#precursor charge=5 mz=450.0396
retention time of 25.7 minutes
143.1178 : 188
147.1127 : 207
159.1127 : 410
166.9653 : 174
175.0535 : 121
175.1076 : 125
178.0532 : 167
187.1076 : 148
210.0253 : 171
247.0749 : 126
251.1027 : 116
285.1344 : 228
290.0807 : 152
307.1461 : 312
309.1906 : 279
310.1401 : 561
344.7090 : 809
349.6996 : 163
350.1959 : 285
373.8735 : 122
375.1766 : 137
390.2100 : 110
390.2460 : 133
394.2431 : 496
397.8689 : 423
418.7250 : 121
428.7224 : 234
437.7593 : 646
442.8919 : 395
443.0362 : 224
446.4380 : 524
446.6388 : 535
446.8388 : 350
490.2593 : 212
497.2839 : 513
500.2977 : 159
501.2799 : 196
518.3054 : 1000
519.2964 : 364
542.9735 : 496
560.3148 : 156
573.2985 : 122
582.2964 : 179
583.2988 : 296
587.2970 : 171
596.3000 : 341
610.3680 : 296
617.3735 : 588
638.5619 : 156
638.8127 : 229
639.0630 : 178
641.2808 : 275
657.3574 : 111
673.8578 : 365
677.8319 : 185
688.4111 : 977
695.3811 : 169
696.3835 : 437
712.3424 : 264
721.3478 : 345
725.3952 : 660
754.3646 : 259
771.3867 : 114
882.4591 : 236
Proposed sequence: EGPHTHLKPPDYSVAVQRSK (0.90)
Modifications: none
Formula: C99H156N30O30
Monoisotopic mass: 2245.1604 Da
Intensity explained: 56%
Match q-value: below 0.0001
From protein: Rap guanine nucleotide exchange factor 6 (RAPGEF6, Q8TEU7)
Location: 1521-1540
Taxon: Homo sapiens
Residues the ladder does not order: E1-K8, P9-D11, R18-S19
Ions assigned:
143.1178 : 188 n/a
147.1127 : 207 y1
159.1127 : 410 internal-SV-CO
166.9653 : 174 n/a
175.0535 : 121 n/a
175.1076 : 125 n/a
178.0532 : 167 n/a
187.1076 : 148 internal-SV
210.0253 : 171 n/a
247.0749 : 126 n/a
251.1027 : 116 internal-YS
285.1344 : 228 n/a
290.0807 : 152 n/a
307.1461 : 312 n/a
309.1906 : 279 y5++
310.1401 : 561 internal-PPD
344.7090 : 809 y6++
349.6996 : 163 n/a
350.1959 : 285 n/a
373.8735 : 122 n/a
375.1766 : 137 n/a
390.2100 : 110 n/a
390.2460 : 133 y3
394.2431 : 496 y7++
397.8689 : 423 n/a
418.7250 : 121 n/a
428.7224 : 234 n/a
437.7593 : 646 y8++
442.8919 : 395 n/a
443.0362 : 224 n/a
446.4380 : 524 p-H2O^5
446.6388 : 535 p-NH3^5
446.8388 : 350 p-NH3^5 13C
490.2593 : 212 b9-H2O++
497.2839 : 513 n/a
500.2977 : 159 y4-H2O
501.2799 : 196 y4-NH3
518.3054 : 1000 y4
519.2964 : 364 y9++
542.9735 : 496 n/a
560.3148 : 156 n/a
573.2985 : 122 n/a
582.2964 : 179 n/a
583.2988 : 296 n/a
587.2970 : 171 n/a
596.3000 : 341 b11-H2O++
610.3680 : 296 n/a
617.3735 : 588 y5
638.5619 : 156 n/a
638.8127 : 229 n/a
639.0630 : 178 n/a
641.2808 : 275 b6-H2O
657.3574 : 111 n/a
673.8578 : 365 y12++
677.8319 : 185 b12-H2O++
688.4111 : 977 y6
695.3811 : 169 n/a
696.3835 : 437 n/a
712.3424 : 264 n/a
721.3478 : 345 b13-H2O++
725.3952 : 660 n/a
754.3646 : 259 b7-H2O
771.3867 : 114 n/a
882.4591 : 236 b8-H2O

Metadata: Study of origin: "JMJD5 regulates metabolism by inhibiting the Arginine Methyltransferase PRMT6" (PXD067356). Species in the dataset: Homo sapiens and Mus musculus. The study asks how the dioxygenase JMJD5 acts on its targets and identifies arginine hydroxylation of ISY1, which then inhibits PRMT6. These runs analyse ISY1 in the presence of wild-type or catalytically dead JMJD5, in triplicate, presumably to detect the JMJD5-dependent hydroxylation. Sample conditions: genotype: JMJD5 catalytically dead mutant. The protease here was trypsin. The instrument was Orbitrap Fusion Lumos, and the fragmentation method was HCD.